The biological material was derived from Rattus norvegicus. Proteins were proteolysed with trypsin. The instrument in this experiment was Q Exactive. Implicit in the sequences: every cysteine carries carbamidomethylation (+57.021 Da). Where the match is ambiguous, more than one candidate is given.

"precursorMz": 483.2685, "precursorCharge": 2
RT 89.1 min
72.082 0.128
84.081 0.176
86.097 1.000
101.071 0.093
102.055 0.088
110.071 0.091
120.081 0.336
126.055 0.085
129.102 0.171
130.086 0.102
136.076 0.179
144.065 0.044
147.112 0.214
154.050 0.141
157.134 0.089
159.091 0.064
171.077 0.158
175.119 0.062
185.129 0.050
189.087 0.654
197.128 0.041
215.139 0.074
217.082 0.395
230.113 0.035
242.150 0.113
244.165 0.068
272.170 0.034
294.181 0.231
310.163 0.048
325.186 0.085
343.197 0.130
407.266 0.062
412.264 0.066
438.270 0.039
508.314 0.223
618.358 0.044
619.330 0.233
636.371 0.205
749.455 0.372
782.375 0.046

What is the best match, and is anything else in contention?
SEIQTLFK - 99%

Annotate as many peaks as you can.
imm K-NH3 84.08
imm L/I 86.10
imm Q 101.07
imm E 102.06
imm F 120.08
y1-H2O 129.10
y1-NH3 130.09
y1 147.11
a2 189.09
internal TL-H2O 197.13
internal TL 215.14
b2 217.08
internal QT 230.11
internal IQ 242.15
y2 294.18
internal IQT-H2O 325.19
internal IQT 343.20
y3 407.27
y4 508.31
y5-H2O 618.36
y5 636.37
y6 749.46

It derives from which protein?
ADP-ribosylation factor GTPase-activating protein 2 (Arfgap2, Q3MID3), residues 8 to 15.

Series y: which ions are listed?
y1, y2, y3, y4, y5 and y6.